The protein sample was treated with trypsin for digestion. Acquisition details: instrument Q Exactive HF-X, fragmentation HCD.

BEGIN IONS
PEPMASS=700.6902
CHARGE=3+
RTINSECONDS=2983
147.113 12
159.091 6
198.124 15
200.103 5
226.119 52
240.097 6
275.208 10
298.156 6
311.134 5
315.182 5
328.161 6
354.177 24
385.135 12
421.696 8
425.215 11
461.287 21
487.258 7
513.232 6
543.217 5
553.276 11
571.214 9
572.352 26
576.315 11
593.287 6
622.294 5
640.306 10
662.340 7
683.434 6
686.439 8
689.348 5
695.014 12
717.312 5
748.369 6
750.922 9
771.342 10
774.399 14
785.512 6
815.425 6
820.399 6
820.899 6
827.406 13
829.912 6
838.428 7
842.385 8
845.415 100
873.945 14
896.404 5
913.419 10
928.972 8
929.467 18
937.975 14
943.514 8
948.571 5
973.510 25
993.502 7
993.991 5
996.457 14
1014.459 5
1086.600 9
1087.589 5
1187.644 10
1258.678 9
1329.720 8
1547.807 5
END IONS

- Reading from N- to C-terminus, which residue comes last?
  That is lysine (K).

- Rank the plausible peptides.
  PQQAQSMAATIKPGDDWKK (confidence 99%)

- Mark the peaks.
  147.113 is y1; 275.208 is y2; 461.287 is y3; 576.315 is y4; 748.369 is y6; 845.415 is y7; 973.510 is y8; 487.258 is y8++; 1086.600 is y9; 1187.644 is y10; 1258.678 is y11; 1329.720 is y12; 774.399 is y14++; 838.428 is y15++; 873.945 is y16++; 937.975 is y17++; 226.119 is b2; 354.177 is b3; 425.215 is b4; 553.276 is b5; 640.306 is b6; 771.342 is b7; 842.385 is b8; 913.419 is b9; 1014.459 is b10; 820.399 is b16++; 827.406 is y7-H2O; 829.912 is y15-NH3++; 928.972 is y17-H2O++; 929.467 is y17-NH3++; 622.294 is b6-H2O; 996.457 is b10-H2O; 198.124 is a2; 695.014 is precursor-NH3+++; 200.103 is QA internal; 315.182 is WK internal; 328.161 is QQA internal; 385.135 is PGDD internal; 571.214 is PGDDW internal; 159.091 is Imm-W; 820.899 is b16++ isotope

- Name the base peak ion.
  Ion: y7. m/z: 845.415. Corresponds to the last 7 residues (PGDDWKK), charge 1+.

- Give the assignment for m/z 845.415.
  m/z 845.415 is assigned as y7, that is, the last 7 residues (PGDDWKK), charge 1+.

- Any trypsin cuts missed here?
  Cleavage did not occur after K18; the total is 1.